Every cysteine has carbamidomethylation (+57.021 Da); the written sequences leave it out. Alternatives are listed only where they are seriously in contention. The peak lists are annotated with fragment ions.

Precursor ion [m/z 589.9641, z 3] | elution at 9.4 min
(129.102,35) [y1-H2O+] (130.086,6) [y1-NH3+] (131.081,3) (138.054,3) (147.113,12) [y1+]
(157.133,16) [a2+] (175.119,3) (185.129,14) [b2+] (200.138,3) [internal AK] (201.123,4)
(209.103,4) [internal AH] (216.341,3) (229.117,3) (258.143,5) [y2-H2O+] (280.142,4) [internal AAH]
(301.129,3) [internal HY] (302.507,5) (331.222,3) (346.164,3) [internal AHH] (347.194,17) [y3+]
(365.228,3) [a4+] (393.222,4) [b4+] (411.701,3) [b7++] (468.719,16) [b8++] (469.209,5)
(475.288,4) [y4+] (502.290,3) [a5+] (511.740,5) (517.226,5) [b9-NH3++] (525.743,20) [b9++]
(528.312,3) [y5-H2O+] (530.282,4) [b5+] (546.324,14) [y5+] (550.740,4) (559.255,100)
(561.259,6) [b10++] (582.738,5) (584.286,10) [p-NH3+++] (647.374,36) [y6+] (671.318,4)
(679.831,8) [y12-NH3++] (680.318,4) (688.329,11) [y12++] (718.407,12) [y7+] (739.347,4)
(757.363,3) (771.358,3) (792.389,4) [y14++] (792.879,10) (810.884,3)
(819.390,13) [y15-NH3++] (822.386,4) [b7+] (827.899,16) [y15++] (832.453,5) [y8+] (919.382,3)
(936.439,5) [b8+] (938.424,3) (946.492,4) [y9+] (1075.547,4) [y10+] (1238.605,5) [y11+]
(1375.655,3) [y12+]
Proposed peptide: IAAHHYENNATAKAEK (0.99)
Mods: none
Backbone bonds with an ion: 13 of 15
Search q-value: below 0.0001
Organism: Nasonia vitripennis
Measured neutral mass: 1766.870 Da
Order taken from the database: A3-H4, A14-E15

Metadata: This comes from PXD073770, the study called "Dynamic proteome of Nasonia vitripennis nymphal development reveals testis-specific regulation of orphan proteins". This sample is of Nasonia vitripennis origin. Digestion: trypsin. Instrument used: Q Exactive HF.